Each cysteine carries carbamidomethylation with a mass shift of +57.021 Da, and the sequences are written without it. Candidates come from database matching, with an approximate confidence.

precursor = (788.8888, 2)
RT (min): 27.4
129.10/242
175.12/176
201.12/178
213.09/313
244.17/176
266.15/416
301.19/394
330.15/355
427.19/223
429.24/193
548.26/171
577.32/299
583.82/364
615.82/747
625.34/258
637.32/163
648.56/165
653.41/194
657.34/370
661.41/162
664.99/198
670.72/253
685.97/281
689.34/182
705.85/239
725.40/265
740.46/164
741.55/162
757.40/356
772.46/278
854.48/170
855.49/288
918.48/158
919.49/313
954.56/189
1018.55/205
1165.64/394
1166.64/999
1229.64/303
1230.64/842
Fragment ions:
129.10: y1-H2O
201.12: b2
244.17: y2
301.19: y3
330.15: b3-H2O
854.48: y8-CH4SO
918.48: y8
1165.64: y11-CH4SO
1229.64: y11
Shortlist:
  ISM[+15.9949]PDVDLNM[+15.9949]KGPK - high
Modified residues: oxidation on M3 and oxidation on M10
Precursor error: -0.4 ppm
Organism: Mus musculus
Precursor neutral mass: 1575.763 Da
Residues whose order the peaks leave open: I1-S2, P4-V6, D7-K11, P13-K14

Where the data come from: Organism of origin: Mus musculus. Experimental condition: material: keratinocytes; genotype: Cre-inducible TurboID-MAP3K1 transgenic. Digestion protease: trypsin. Instrument: Orbitrap Eclipse (fragmentation by HCD).